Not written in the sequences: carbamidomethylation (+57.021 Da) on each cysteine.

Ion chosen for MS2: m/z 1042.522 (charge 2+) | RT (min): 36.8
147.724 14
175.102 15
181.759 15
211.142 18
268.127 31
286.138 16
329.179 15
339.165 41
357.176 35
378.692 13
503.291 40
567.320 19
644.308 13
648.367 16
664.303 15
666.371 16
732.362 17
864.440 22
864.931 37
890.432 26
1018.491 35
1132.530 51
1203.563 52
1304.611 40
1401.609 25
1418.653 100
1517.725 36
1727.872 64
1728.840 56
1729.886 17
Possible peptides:
* PTSAPLVNTANGASANDNITR - 0.99
PTMs: none | Monoisotopic mass: 2083.0294 Da | Cleavages seen: 11 of 20 | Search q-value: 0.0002 | Source protein: ATP citrate synthase (ASPBRDRAFT_113236, A0A1L9V0Q9) | Position in protein: 2-22 | Taxon: Aspergillus brasiliensis | Measured neutral mass: 2083.029 Da
What each peak is:
m/z 211.142: internal PL
m/z 268.127: b_3-18
m/z 286.138: b_3
m/z 329.179: a_4
m/z 339.165: b_4-18
m/z 357.176: b_4
m/z 503.291: y_4
m/z 567.320: b_6
m/z 644.308: y_13-17(2+)
m/z 648.367: b_7-18
m/z 666.371: b_7
m/z 732.362: y_6
m/z 864.440: y_17(2+)
m/z 890.432: y_8
m/z 1018.491: y_10
m/z 1132.530: y_11
m/z 1203.563: y_12
m/z 1304.611: y_13
m/z 1401.609: y_14-17
m/z 1418.653: y_14
m/z 1517.725: y_15
m/z 1727.872: y_17

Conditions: Material from Aspergillus brasiliensis CBS 101740 was analysed. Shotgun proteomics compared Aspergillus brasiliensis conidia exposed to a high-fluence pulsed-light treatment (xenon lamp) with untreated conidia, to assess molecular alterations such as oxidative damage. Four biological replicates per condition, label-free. Conditions of this sample: strain: CBS 101740; material: conidia; treatment: pulsed light; dose: 1.24 J/cm2. Proteins were subjected to digestion with trypsin. The mass spectrometer was Q Exactive HF.